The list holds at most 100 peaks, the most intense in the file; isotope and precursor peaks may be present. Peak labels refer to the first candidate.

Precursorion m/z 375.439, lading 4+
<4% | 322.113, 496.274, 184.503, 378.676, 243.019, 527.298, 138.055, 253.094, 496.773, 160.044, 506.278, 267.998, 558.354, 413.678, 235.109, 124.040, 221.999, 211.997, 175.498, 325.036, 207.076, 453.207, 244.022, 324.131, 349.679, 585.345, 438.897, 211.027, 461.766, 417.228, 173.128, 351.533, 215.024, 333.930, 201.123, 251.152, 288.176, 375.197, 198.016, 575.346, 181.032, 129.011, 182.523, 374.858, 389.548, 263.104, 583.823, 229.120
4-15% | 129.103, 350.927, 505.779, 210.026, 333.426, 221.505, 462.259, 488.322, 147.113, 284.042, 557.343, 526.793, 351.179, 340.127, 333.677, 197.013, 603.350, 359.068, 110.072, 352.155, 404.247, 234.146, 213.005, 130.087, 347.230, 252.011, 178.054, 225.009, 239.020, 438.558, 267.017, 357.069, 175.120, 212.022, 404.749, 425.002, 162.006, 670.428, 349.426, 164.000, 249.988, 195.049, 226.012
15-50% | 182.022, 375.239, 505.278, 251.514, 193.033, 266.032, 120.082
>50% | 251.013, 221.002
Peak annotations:
  147.11 y1 +K
  234.15 y2 +S
  347.23 y3 +L
  462.26 y4 +D
  575.35 y5 +I
  288.18 y5²⁺
  526.79 y9²⁺
  351.53 y9³⁺
  583.82 y10²⁺ +N
  389.55 y10³⁺
  438.56 y11³⁺ +M(+15.99)
  129.10 y1-H2O
  130.09 y1-NH3
  110.07 imm(H)
  438.90 y11³⁺+i
  527.30 y9²⁺+i
Possible peptides:
  NAM(+15.99)NPKDHIDLSK (prob. 90%)
Molecular formula: C62H103N19O22S
Theoretical neutral mass: 1497.7246 Da
Cleavages seen: 8 of 12
Observed mass: 1497.727 Da
Residues whose order the peaks leave open: N1-A2, P5-H8

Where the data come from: The protease here was trypsin. MS/MS acquired on Q Exactive.